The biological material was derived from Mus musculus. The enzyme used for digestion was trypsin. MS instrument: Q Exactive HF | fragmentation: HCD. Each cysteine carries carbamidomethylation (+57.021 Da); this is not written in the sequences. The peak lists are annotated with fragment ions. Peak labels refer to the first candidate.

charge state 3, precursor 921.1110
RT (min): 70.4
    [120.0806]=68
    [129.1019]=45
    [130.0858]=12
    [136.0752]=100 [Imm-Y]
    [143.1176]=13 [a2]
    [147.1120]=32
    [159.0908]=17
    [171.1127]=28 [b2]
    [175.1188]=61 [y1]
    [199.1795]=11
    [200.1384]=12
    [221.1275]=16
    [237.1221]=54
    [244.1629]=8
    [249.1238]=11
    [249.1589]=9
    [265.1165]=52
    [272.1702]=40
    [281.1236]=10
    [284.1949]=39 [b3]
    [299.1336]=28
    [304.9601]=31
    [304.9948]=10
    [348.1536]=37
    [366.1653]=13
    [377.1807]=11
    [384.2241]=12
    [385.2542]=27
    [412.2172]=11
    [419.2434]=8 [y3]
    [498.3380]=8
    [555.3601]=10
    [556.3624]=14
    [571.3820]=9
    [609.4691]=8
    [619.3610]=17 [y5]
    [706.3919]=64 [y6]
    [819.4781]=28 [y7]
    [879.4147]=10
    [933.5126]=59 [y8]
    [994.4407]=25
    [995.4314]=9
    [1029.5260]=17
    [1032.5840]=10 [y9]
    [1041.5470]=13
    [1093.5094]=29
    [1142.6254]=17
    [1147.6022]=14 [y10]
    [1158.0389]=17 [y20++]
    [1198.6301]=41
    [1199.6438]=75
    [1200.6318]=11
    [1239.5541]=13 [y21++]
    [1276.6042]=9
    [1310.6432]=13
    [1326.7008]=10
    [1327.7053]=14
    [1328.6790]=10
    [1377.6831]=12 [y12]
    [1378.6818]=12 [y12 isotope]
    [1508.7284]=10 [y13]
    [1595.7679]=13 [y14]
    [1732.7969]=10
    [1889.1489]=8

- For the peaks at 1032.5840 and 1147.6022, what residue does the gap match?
  Difference 115.0182, in line with aspartate (D) (residue mass 115.0269).

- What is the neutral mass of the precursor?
  Neutral mass = 3 × (m/z − 1.00728) = 2760.311 Da.

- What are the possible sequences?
    LGLYTNTEHHSMTEDVNLSTVMLR: 99%
Probable second peptide in the scan: TYTFQGTEENIGILPR [z=2] - b2 265.1165, y2 272.1702, b3 366.1653, y3 385.2542, y4 498.3380, y5 555.3601, y12 1326.7008